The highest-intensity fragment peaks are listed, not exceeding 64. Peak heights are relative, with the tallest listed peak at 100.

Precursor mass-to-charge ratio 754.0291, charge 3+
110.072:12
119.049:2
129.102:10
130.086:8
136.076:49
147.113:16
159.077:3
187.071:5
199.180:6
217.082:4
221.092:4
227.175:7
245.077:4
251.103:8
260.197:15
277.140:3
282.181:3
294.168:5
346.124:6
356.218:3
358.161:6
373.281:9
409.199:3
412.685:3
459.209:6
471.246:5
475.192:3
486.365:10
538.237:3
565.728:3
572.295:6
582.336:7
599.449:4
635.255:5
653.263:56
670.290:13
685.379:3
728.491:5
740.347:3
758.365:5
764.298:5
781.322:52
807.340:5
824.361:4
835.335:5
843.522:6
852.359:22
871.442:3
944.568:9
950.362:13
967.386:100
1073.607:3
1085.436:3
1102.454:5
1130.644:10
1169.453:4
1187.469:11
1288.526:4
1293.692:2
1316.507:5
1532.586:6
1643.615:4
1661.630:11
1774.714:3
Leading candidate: HRDEDQADYGETDEILIIK
Assignment confidence: 0.99
Alternative assignments: none in contention
Calculated monoisotopic mass: 2259.0655 Da
Precursor mass error: -0.0 ppm
Explained intensity: 87%
Peak identities:
H immonium 110.07
y_1-H2O 129.10
y_1-NH3 130.09
Y immonium 136.08
y_1 147.11
AD-CO internal 159.08
AD internal 187.07
IL-CO internal 199.18
TD internal 217.08
YG internal 221.09
IL internal 227.18
DE internal 245.08
y_2 260.20
b_2-NH3 277.14
b_2 294.17
ETD internal 346.12
EIL internal 356.22
DEI internal 358.16
y_3 373.28
b_3 409.20
TDEI internal 459.21
DEIL internal 471.25
b_8-H2O^2 475.19
y_4 486.37
b_4 538.24
b_9^2 565.73
y_5 599.45
b_5-H2O 635.26
b_5 653.26
y_6 728.49
b_6-NH3 764.30
b_6 781.32
a_7 824.36
b_7-NH3 835.34
y_7 843.52
b_7 852.36
y_8 944.57
b_8-NH3 950.36
b_8 967.39
y_9 1073.61
b_10-H2O 1169.45
b_10 1187.47
a_11 1288.53
y_11 1293.69
b_11 1316.51
b_13 1532.59
b_14-H2O 1643.62
b_14 1661.63
b_15 1774.71

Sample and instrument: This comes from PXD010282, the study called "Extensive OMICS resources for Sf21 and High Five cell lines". Species in the dataset: Spodoptera frugiperda and Trichoplusia ni. The sample was digested using trypsin. Fragment m/z values are singly charged equivalents where a charge could be assigned, and as recorded otherwise.